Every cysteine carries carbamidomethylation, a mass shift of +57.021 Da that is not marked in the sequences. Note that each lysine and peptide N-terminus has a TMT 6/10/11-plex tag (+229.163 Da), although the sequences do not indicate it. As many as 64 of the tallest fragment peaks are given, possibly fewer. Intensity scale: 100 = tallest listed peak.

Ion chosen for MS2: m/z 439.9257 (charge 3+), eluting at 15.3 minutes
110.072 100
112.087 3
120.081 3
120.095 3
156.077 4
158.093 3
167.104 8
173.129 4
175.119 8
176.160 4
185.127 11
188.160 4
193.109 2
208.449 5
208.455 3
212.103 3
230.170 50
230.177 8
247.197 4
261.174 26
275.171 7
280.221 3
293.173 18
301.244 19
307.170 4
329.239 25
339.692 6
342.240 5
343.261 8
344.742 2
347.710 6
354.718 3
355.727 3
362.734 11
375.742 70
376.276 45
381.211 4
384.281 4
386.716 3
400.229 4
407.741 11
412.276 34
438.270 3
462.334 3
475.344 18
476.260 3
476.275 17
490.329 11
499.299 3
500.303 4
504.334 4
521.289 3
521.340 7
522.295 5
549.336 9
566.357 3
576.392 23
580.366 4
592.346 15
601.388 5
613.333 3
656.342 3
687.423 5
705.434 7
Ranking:
1. VM[Oxidation]HETVK (confident, 99%)
Elemental formula: C52[13C]8H102N12[15N]2O16S; Theoretical neutral mass: 1316.7528 Da; Share of listed intensity explained: 51%; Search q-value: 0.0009; Protein's organism: Homo sapiens; Precursor neutral mass: 1316.755 Da; Stretches of unproven order: none
Matched peaks:
110.072 100 H immonium
112.087 3 ?
120.081 3 ?
120.095 3 ?
156.077 4 ?
158.093 3 ?
167.104 8 ?
173.129 4 ?
175.119 8 ?
176.160 4 ?
185.127 11 ?
188.160 4 ?
193.109 2 ?
208.449 5 ?
208.455 3 ?
212.103 3 ?
230.170 50 intact tag
230.177 8 ?
247.197 4 ?
261.174 26 ?
275.171 7 ?
280.221 3 ?
293.173 18 ?
301.244 19 a1
307.170 4 b3²⁺
329.239 25 b1
339.692 6 ?
342.240 5 ?
343.261 8 ?
344.742 2 ?
347.710 6 ?
354.718 3 ?
355.727 3 ?
362.734 11 ?
375.742 70 ?
376.276 45 y1
381.211 4 ?
384.281 4 ?
386.716 3 ?
400.229 4 ?
407.741 11 ?
412.276 34 b2-CH4SO
438.270 3 ?
462.334 3 ?
475.344 18 y2
476.260 3 ?
476.275 17 b2
490.329 11 ?
499.299 3 ?
500.303 4 ?
504.334 4 ?
521.289 3 ?
521.340 7 ?
522.295 5 ?
549.336 9 b3-CH4SO
566.357 3 ?
576.392 23 y3
580.366 4 ?
592.346 15 ?
601.388 5 ?
613.333 3 b3
656.342 3 ?
687.423 5 y4-H2O
705.434 7 y4

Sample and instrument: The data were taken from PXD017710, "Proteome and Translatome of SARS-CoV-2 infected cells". Organism of origin: Homo sapiens. Human cells were infected with SARS-CoV-2 and their proteome and translatome were profiled at 2, 6, 10 and 24 hours after infection. Samples were multiplexed with TMT labelling, with a bridge channel of control sample, and the pooled multiplex was fractionated by high-pH reversed-phase chromatography. The sample: run type: fraction series; material: cells; fraction: 7. Protease: trypsin. Instrument and fragmentation method: Q Exactive HF, HCD.